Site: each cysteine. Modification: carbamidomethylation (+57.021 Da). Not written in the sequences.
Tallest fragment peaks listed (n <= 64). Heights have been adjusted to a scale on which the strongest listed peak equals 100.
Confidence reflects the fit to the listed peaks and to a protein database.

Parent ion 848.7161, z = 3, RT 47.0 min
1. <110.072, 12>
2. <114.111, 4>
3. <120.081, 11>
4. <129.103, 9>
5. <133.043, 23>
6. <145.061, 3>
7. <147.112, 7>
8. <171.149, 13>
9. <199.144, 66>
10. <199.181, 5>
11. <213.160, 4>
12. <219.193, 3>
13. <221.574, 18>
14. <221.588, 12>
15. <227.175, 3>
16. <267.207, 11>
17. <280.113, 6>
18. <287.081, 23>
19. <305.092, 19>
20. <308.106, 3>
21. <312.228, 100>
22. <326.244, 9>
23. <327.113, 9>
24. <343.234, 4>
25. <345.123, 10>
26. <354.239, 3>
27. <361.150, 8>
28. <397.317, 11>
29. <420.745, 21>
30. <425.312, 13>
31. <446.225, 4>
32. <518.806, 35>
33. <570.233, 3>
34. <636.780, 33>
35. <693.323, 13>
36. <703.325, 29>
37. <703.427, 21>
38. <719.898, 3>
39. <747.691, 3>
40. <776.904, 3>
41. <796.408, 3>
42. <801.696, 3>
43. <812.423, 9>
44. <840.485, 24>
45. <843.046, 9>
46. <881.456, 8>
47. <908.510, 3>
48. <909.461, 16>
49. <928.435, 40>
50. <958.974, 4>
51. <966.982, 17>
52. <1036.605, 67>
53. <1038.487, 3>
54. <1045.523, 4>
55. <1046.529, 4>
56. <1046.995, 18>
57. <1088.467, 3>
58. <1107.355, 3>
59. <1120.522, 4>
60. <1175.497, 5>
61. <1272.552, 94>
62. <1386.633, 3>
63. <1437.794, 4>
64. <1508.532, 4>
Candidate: GSCFCN[Deamidated]GHADQCIPVHGFRPVK, probability 0.99
Modified residues: deamidation on N6; Calculated monoisotopic mass: 2543.1257 Da; Intensity explained: 39%; Taxon: Homo sapiens; Observed mass: 2543.126 Da; Residues whose order the peaks leave open: G1-S2, G7-H8, Q11-I13, P14-V15, G17-R19, P20-V21
Peak labels:
- immonium H, 110.072
- immonium F, 120.081
- y1-H2O, 129.103
- immonium C(cam), 133.043
- b2, 145.061
- y1, 147.112
- b3-H2O, 287.081
- b3, 305.092
- y3, 343.234
- y7^2+, 420.745
- y9^2+, 518.806
- y6, 703.427
- y13^2+, 776.904
- y14^2+, 812.423
- y7, 840.485
- precursor-NH3^3+, 843.046
- y16^2+, 909.461
- y17^2+, 966.982
- y9, 1036.605
- y18-NH3^2+, 1038.487
- y18^2+, 1046.995
- b10, 1107.355
- y19^2+, 1120.522
- y12, 1437.794
- b13, 1508.532

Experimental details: Sample from Homo sapiens. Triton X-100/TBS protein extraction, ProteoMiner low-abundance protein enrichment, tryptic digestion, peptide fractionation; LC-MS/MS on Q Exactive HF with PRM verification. Recorded for this sample: material: kidney tissue; method: LC-MS/MS, Q Exactive HF. The proteins underwent trypsin digestion. Fragmentation = HCD.